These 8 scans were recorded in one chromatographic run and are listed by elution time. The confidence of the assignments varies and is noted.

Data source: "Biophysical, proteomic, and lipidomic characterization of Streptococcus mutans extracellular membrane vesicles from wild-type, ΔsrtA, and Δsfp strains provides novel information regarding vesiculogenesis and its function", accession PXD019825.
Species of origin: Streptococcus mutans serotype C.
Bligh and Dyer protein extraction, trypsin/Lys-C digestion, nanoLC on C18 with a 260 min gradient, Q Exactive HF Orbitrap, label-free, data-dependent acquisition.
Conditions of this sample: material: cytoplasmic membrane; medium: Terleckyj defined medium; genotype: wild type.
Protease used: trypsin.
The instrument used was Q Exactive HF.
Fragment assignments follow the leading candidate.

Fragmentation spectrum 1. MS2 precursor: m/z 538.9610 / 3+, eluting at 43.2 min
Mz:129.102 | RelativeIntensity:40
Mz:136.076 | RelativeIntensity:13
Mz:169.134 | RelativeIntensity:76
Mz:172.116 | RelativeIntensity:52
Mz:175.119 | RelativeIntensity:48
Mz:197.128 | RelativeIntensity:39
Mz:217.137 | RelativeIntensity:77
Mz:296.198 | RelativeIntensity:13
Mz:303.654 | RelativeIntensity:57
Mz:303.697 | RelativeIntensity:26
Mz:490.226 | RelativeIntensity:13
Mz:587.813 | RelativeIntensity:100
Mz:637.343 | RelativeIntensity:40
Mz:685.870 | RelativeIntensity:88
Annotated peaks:
175.119	y(1)
587.813	y(10)^2
637.343	y(11)^2
685.870	y(12)^2
217.137	a(2)
169.134	int. PV-28
197.128	int. PV
296.198	int. PVV
Assignment: MIPVVIEQTSRGER
Certainty: 90%
Not ruled out: n/a
Calculated monoisotopic mass: 1613.8559 Da | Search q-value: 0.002 | From protein: ATP-dependent Clp protease proteolytic subunit (clpP, Q8DST7)

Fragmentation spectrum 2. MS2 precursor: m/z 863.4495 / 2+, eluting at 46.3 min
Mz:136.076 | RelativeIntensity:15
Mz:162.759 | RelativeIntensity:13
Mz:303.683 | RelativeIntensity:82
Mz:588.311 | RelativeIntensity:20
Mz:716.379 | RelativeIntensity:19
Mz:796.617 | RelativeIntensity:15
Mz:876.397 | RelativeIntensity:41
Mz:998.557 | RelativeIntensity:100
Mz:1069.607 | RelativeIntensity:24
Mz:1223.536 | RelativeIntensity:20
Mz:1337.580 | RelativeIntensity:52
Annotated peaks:
998.557	y(9)
1069.607	y(10)
716.379	y(13)-18^2
136.076	imm Y
Assignment: YIQDHAPLSNAEVIR
Certainty: 60%
Not ruled out: n/a

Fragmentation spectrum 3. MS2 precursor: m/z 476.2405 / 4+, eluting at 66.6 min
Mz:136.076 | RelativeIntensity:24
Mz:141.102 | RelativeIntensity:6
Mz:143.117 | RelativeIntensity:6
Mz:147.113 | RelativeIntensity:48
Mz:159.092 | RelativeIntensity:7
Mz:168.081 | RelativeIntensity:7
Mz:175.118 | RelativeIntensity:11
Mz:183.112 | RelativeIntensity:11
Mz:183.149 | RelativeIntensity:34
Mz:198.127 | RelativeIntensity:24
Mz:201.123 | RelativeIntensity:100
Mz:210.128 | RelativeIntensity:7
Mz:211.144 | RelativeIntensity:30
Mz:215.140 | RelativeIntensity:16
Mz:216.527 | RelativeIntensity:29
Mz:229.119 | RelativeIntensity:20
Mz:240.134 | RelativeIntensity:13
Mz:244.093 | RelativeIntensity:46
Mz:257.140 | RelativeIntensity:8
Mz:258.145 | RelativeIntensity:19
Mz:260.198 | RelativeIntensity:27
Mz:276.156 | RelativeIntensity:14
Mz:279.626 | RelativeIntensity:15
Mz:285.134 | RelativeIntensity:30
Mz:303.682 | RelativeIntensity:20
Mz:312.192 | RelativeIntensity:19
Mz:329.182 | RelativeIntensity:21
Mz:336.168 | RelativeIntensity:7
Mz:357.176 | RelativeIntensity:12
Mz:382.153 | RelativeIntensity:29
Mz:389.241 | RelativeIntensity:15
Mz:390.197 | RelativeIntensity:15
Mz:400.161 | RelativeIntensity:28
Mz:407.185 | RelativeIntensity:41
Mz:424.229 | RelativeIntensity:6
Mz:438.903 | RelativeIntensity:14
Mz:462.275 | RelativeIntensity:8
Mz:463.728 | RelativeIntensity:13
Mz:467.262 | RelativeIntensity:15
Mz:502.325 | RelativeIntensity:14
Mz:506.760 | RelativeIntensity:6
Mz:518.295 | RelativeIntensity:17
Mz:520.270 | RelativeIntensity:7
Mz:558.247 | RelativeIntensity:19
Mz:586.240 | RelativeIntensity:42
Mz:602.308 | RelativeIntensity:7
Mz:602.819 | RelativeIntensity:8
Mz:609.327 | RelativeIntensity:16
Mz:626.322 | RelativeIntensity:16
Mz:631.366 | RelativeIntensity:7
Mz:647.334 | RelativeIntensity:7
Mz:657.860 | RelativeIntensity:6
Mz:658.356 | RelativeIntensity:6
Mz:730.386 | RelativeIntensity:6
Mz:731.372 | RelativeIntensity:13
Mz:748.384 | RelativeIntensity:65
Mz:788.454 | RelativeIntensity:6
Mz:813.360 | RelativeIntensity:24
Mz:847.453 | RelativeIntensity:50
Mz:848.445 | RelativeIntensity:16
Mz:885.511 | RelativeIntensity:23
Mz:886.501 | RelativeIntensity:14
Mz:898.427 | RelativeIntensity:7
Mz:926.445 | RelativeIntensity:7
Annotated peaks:
147.113	y(1)
276.156	y(2)
390.197	y(3)
518.295	y(4)
647.334	y(5)
748.384	y(6)
847.453	y(7)
424.229	y(7)^2
602.308	y(11)^2
285.134	b(2)
400.161	b(3)
586.240	b(4)
258.145	y(2)-18
382.153	b(3)-18
257.140	a(2)
558.247	a(4)
244.093	int. GAD
357.176	int. LGAD
159.092	imm W
Assignment: HFDWLGADIVTEKNEK
Certainty: 99%
Not ruled out: n/a
Calculated monoisotopic mass: 1900.9319 Da | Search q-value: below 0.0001 | From protein: Acetate kinase (ackA, Q8DS57)

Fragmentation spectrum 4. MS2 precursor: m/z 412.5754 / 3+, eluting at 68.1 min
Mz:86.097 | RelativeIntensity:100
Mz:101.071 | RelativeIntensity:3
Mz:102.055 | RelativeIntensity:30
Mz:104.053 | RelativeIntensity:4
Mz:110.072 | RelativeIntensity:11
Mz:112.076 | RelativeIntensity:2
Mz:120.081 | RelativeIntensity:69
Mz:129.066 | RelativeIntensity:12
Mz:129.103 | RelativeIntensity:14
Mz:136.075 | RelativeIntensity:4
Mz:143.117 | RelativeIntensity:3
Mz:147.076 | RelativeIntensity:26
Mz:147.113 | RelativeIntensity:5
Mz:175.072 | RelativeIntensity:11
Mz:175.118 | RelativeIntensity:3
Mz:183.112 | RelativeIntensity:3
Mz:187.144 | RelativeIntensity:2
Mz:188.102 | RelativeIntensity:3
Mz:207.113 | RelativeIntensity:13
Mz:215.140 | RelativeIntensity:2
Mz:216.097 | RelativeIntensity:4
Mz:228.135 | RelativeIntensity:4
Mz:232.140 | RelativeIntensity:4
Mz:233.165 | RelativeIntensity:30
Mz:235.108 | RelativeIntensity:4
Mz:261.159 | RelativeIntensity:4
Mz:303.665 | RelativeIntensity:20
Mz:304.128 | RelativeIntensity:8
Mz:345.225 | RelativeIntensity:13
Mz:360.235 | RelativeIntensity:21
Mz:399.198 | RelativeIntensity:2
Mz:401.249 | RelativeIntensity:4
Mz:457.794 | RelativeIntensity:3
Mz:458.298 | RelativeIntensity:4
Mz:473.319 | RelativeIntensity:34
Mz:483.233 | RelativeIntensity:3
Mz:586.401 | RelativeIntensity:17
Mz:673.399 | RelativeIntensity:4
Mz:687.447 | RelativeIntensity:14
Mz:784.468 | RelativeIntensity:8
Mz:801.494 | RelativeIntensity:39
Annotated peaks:
147.113	y(1)
360.235	y(3)
473.319	y(4)
586.401	y(5)
687.447	y(6)
801.494	y(7)
401.249	y(7)^2
457.794	y(8)^2
175.072	b(2)
129.103	y(1)-18
784.468	y(7)-17
304.128	b(3)-18
147.076	a(2)
187.144	int. TL-28
188.102	int. NT-28
207.113	int. SF-28
215.140	int. TL
216.097	int. NT
228.135	int. IN
233.165	int. FI-28
235.108	int. SF
261.159	int. FI
86.097	imm L/I
120.081	imm F
Assignment: SSFINTLLGRK
Certainty: 99%
Not ruled out: n/a
Calculated monoisotopic mass: 1234.7034 Da | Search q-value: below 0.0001 | From protein: Probable GTP-binding protein EngB (engB, Q8DUH9)

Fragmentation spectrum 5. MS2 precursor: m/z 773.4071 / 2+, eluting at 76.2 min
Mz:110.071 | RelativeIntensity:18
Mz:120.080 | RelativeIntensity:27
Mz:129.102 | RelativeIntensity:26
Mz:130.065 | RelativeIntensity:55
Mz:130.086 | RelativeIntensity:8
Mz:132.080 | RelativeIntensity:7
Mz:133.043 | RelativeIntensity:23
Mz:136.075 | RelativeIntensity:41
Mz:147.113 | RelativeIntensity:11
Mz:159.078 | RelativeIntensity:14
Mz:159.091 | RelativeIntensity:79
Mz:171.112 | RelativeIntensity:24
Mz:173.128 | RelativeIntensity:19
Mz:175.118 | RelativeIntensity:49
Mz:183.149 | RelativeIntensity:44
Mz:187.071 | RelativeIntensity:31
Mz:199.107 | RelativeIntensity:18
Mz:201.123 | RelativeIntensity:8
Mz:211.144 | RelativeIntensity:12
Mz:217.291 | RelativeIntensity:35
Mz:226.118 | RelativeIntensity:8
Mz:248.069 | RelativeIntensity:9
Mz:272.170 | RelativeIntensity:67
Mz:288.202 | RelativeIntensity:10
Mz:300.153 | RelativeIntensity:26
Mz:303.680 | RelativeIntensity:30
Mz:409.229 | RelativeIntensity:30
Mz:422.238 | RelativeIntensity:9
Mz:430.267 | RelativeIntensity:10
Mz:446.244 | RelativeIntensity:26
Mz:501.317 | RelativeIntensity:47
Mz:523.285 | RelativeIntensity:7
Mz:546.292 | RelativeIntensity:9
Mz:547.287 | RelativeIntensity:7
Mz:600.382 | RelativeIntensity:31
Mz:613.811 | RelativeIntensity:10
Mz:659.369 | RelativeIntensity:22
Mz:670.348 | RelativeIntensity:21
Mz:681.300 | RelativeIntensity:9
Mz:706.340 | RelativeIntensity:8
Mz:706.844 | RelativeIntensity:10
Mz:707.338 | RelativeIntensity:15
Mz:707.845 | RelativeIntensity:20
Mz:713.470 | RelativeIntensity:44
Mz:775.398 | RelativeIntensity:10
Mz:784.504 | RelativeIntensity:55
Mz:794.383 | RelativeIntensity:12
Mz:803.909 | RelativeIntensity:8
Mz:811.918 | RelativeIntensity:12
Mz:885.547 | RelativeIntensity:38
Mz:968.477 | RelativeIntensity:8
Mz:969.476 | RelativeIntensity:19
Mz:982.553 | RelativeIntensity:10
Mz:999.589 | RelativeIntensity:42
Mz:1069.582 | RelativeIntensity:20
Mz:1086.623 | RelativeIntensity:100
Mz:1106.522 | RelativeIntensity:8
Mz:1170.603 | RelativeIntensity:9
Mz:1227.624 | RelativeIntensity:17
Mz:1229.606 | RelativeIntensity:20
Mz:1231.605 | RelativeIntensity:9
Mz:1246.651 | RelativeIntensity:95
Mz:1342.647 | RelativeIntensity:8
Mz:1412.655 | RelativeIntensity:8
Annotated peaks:
175.118	y(1)
288.202	y(2)
501.317	y(4)
600.382	y(5)
713.470	y(6)
784.504	y(7)
885.547	y(8)
999.589	y(9)
1086.623	y(10)
1246.651	y(11)
187.071	b(2)
300.153	b(3)
982.553	y(9)-17
1069.582	y(10)-17
159.078	a(2)
133.043	imm C(cam)
Assignment: DAIC(+57.02)SNTALVNVIR
Certainty: 99%
Not ruled out: n/a
Calculated monoisotopic mass: 1544.7981 Da | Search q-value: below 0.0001 | From protein: Gamma-glutamyl phosphate reductase (proA, Q8DVM9)

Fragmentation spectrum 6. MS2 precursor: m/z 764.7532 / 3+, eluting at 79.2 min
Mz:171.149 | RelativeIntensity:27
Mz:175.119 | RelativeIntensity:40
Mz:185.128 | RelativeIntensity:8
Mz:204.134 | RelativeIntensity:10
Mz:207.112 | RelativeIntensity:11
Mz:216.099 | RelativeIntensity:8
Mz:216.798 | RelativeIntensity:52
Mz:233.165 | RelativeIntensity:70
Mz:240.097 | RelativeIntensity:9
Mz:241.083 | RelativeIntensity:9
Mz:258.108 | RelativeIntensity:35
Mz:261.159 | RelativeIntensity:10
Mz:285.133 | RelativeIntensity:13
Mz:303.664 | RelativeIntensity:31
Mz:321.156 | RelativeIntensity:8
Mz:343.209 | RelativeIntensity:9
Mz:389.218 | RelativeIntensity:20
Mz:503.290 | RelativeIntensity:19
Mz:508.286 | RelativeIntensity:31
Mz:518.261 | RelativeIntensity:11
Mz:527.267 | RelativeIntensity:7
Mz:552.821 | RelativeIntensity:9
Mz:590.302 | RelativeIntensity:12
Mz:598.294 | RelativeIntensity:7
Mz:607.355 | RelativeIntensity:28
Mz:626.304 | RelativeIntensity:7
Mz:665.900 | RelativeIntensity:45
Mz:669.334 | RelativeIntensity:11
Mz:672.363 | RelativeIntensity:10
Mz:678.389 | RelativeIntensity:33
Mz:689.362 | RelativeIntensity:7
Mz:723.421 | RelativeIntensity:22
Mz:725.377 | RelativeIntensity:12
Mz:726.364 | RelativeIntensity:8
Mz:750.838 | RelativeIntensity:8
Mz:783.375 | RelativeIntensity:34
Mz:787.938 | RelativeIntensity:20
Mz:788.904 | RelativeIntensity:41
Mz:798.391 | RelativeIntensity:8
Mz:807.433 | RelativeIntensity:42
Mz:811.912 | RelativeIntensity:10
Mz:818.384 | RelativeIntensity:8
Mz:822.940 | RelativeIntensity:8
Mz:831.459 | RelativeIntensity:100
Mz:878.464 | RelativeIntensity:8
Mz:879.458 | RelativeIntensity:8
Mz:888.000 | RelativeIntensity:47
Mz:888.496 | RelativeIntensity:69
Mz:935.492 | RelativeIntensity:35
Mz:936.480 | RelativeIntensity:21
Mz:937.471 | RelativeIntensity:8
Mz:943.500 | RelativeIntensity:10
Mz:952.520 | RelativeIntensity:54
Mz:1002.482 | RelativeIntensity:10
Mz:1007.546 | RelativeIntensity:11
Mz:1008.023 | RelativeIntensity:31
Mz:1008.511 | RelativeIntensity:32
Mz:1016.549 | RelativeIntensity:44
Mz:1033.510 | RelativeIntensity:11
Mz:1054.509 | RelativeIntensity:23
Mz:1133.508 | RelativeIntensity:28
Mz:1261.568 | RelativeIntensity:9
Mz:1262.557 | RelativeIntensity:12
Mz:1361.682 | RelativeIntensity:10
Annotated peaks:
175.119	y(1)
343.209	y(3)
503.290	y(9)^2
552.821	y(10)^2
665.900	y(12)^2
723.421	y(13)^2
787.938	y(14)^2
831.459	y(15)^2
888.000	y(16)^2
952.520	y(17)^2
1016.549	y(18)^2
261.159	b(2)
389.218	b(3)
518.261	b(4)
822.940	y(15)-17^2
1007.546	y(18)-18^2
233.165	a(2)
185.128	int. LA
240.097	int. QE-18
258.108	int. QE
888.496	y(16)^2+i
Assignment: FIQEISEDLLVHQGLARPAR
Certainty: 99%
Not ruled out: n/a
Calculated monoisotopic mass: 2291.2386 Da | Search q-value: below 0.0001 | From protein: ATP-dependent DNA helicase (pcrA, A0AAX1K3J8)

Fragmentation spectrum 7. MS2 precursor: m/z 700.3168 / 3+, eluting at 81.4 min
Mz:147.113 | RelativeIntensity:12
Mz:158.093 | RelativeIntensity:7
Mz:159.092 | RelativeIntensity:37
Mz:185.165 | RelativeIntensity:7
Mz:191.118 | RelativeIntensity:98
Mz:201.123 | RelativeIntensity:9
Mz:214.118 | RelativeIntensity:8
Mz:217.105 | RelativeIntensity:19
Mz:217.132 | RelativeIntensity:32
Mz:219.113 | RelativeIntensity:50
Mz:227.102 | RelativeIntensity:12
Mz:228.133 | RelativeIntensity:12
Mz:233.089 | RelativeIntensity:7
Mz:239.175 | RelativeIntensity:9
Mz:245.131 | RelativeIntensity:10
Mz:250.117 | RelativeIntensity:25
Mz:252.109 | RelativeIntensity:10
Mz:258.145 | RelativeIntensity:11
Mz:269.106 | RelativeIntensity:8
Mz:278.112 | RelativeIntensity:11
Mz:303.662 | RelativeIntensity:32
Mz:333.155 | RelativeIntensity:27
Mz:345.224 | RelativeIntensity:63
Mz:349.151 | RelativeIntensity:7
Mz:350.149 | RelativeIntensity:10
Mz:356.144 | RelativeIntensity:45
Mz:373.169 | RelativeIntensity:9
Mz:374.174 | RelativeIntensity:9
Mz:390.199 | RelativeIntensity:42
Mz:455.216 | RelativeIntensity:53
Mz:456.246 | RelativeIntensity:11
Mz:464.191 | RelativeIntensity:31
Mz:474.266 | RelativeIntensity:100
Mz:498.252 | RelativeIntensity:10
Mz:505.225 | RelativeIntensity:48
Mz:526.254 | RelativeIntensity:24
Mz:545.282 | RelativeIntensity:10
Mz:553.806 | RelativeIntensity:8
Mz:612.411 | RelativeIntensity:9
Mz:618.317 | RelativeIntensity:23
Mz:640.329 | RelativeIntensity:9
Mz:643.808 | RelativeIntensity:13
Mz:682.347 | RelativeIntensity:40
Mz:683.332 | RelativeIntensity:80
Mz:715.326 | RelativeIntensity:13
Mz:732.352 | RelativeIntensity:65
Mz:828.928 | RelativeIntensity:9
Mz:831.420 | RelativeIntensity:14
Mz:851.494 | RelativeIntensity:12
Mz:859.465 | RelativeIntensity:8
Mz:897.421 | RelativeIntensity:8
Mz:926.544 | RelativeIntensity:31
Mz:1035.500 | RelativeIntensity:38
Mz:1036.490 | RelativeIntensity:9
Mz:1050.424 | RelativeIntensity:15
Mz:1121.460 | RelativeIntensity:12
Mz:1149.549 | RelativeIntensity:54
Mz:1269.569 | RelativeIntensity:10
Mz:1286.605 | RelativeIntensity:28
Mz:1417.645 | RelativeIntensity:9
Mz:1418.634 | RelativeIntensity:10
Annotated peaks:
147.113	y(1)
390.199	y(3)
505.225	y(4)
732.352	y(6)
831.420	y(7)
1035.500	y(9)
1149.549	y(10)
1286.605	y(11)
643.808	y(11)^2
1417.645	y(12)
219.113	b(2)
333.155	b(3)
1121.460	b(9)
258.145	y(2)-18
373.169	y(3)-17
715.326	y(6)-17
191.118	a(2)
214.118	int. VN
228.133	int. NI
250.117	int. NY-28
252.109	int. HN
269.106	int. MH
278.112	int. NY
349.151	int. ANY
350.149	int. YW
464.191	int. NYW
159.092	imm W
Assignment: FANYWMHNGFVNIDNEK
Certainty: 99%
Not ruled out: n/a
Calculated monoisotopic mass: 2097.9367 Da | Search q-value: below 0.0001 | From protein: Cysteine--tRNA ligase (cysS, Q8DWA9)

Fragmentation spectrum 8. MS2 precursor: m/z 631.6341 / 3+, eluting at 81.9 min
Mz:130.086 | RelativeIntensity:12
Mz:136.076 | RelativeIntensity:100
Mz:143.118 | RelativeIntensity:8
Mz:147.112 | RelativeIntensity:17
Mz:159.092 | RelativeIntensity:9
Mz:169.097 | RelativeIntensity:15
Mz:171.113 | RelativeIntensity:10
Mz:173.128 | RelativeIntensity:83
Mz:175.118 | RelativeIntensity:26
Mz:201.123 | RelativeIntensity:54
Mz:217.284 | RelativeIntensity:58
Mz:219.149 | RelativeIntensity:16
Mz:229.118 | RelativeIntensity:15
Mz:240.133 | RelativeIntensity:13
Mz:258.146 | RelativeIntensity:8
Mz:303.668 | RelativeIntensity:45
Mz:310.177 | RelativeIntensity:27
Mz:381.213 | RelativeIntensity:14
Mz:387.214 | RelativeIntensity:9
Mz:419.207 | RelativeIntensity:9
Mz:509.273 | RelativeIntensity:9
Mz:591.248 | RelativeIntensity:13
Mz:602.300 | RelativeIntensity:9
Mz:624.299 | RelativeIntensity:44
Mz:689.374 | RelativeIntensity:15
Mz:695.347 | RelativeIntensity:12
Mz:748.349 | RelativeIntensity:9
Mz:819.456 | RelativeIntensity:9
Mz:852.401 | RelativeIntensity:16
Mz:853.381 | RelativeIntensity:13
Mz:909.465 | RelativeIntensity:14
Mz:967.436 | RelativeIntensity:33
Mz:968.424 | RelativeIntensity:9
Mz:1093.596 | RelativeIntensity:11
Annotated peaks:
147.112	y(1)
310.177	y(2)
381.213	y(3)
509.273	y(4)
624.299	y(5)
852.401	y(7)
967.436	y(8)
130.086	y(1)-17
219.149	a(2)
136.076	imm Y
Assignment: VFTQSYSLDDIDQAYK
Certainty: 90%
Not ruled out: n/a
Calculated monoisotopic mass: 1891.8840 Da | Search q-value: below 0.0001 | From protein: Zinc-dependent alcohol dehydrogenase family protein (IGS65_009140, A0AAX1K303)